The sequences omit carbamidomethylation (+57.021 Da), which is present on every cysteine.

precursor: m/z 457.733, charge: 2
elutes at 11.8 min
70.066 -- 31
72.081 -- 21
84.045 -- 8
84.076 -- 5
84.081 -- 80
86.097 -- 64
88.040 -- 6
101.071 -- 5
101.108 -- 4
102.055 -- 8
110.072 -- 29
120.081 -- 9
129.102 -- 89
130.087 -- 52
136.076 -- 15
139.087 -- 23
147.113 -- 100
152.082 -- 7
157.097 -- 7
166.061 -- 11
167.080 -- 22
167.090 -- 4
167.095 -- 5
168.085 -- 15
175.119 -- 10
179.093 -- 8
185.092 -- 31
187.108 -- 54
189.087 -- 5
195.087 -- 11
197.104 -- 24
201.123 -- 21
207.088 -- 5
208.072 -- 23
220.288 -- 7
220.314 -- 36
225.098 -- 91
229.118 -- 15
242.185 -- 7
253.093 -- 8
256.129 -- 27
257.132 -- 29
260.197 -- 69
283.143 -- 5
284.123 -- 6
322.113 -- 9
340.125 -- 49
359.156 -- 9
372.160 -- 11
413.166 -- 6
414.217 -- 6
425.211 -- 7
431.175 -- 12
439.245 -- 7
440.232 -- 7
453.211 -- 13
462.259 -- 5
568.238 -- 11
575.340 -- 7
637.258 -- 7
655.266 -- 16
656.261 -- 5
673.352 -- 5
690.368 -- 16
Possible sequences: {"SHDISDIK": 0.99}
Calculated mass: 913.4505 Da | Matched intensity: 62% | Backbone bonds with an ion: 6 of 7 | Protein's organism: Plasmodium falciparum | Order not shown by the fragments: S5-D6
Peaks accounted for: immonium K-NH3 at 84.081; immonium L/I at 86.097; immonium D at 88.040; immonium K at 101.108; immonium H at 110.072; y1-H2O+ at 129.102; y1-NH3+ at 130.087; y1+ at 147.113; a2+ at 197.104; internal IS at 201.123; b2-H2O+ at 207.088; b2+ at 225.098; internal DI at 229.118; y2-H2O+ at 242.185; internal HD at 253.093; y2+ at 260.197; b3-H2O+ at 322.113; b3+ at 340.125; y7++ at 414.217; a4+ at 425.211; internal DISD at 431.175; b4+ at 453.211; y4+ at 462.259; y5+ at 575.340; b6-H2O+ at 637.258; b6+ at 655.266; y6+ at 690.368

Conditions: Species: Plasmodium falciparum 3D7. Enzymatic digestion was performed using trypsin. Peptides were fragmented with HCD and the spectra were recorded on Q Exactive HF.